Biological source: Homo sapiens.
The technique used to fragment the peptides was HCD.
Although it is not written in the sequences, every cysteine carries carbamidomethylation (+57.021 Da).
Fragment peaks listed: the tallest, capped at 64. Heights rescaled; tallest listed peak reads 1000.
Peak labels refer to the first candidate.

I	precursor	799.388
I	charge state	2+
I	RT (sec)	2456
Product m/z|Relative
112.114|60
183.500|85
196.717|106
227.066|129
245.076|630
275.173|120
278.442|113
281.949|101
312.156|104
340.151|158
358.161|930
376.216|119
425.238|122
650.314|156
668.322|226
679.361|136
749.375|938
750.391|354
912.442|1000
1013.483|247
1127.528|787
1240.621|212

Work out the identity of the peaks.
{"275.173": "y(3)", "376.216": "y(4)", "749.375": "y(9)", "912.442": "y(10)", "1013.483": "y(11)", "1127.528": "y(12)", "1240.621": "y(13)", "245.076": "b(2)", "358.161": "b(3)", "227.066": "b(2)-H2O", "340.151": "b(3)-H2O", "668.322": "b(6)-H2O"}

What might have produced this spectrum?
EDIINTYGSAASTAGK
Confidence in the match: 0.99
Competing matches: nothing close

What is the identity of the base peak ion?
m/z 912.442 represents y(10), namely the last 10 residues (YGSAASTAGK), charge 1+.

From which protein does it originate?
Beta-taxilin (TXLNB, Q8N3L3), residues 64 to 79.

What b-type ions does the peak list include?
b2 and b3.